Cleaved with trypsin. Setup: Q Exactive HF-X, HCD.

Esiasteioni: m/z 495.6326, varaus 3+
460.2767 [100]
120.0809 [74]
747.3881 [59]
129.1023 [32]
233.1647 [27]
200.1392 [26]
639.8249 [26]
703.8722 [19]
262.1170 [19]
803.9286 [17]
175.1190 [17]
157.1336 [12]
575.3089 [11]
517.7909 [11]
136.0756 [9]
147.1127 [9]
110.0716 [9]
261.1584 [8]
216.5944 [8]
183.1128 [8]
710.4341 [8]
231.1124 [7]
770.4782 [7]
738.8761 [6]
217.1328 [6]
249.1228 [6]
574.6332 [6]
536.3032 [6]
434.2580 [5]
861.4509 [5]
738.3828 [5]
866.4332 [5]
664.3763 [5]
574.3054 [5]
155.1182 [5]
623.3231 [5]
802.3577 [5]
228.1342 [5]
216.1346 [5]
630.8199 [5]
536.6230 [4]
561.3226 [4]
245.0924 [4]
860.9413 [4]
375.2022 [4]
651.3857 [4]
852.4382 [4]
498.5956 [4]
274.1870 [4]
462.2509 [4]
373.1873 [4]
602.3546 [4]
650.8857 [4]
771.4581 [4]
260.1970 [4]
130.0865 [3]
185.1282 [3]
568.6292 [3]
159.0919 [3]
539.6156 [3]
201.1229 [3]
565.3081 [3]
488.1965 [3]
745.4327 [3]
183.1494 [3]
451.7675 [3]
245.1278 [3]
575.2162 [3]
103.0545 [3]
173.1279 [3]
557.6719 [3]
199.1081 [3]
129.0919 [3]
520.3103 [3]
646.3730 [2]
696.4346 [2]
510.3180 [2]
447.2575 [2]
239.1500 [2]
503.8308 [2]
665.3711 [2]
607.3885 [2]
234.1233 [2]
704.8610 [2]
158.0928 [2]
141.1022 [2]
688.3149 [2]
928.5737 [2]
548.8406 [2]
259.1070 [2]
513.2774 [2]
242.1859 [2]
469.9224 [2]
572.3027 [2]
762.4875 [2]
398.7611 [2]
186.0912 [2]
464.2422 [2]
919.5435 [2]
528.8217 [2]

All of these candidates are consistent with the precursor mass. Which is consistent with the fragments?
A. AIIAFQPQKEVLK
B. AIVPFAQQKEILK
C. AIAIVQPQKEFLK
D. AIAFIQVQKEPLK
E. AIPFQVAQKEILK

Select E (AIPFQVAQKEILK). Matched fragment ions of the b and y series: 4 for A, 4 for B, 5 for C, 4 for D and 7 for E.

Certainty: 0.99
Fragment assignments: 120.0809: imm(F) | 129.1023: y1-H2O | 157.1336: a2 | 147.1127: y1 | 434.2580: y11^3 | 651.3857: y11^2 isotope | 602.3546: y10^2 | 650.8857: y11^2 | 260.1970: y2 | 130.0865: y1-NH3 | 185.1282: b2 | 520.3103: y9-NH3^2 | 928.5737: y8 | 242.1859: y2-H2O | 528.8217: y9^2